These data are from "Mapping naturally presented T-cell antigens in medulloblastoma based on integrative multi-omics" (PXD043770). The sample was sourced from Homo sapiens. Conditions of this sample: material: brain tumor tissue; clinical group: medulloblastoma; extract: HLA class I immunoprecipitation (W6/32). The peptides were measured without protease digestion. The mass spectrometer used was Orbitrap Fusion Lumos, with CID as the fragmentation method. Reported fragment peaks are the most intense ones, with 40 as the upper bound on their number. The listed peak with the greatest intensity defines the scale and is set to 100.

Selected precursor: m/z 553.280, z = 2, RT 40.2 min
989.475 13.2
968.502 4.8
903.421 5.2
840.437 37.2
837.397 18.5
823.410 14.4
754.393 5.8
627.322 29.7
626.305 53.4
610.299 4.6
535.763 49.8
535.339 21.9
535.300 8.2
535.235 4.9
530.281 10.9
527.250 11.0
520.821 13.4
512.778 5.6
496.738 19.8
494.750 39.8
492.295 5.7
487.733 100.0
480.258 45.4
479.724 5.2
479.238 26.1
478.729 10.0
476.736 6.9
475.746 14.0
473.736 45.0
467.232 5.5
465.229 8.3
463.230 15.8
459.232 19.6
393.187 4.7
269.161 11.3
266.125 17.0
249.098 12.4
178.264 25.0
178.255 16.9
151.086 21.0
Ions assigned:
y2	269.16
y4	480.26
y5	627.32
y7	840.44
y8	968.50
b2	266.13
b4	479.24
b5	626.31
b7	837.40
b8++	487.73
y4-NH3	463.23
y5-NH3	610.30
y7-NH3	823.41
b2-NH3	249.10
b8-H2O++	478.73
Best hit: HQNVFPNHI
Confidence: very strong, 99%
Elemental formula: C50H72N16O13
Calculated monoisotopic mass: 1104.5465 Da
Matched intensity: 51%
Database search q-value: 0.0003
Source protein: Ankyrin repeat domain-containing protein 10 (ANKRD10, Q9NXR5)
Position in protein: 198-206
Observed mass: 1104.545 Da
Residues whose order the peaks leave open: N3-V4, P6-N7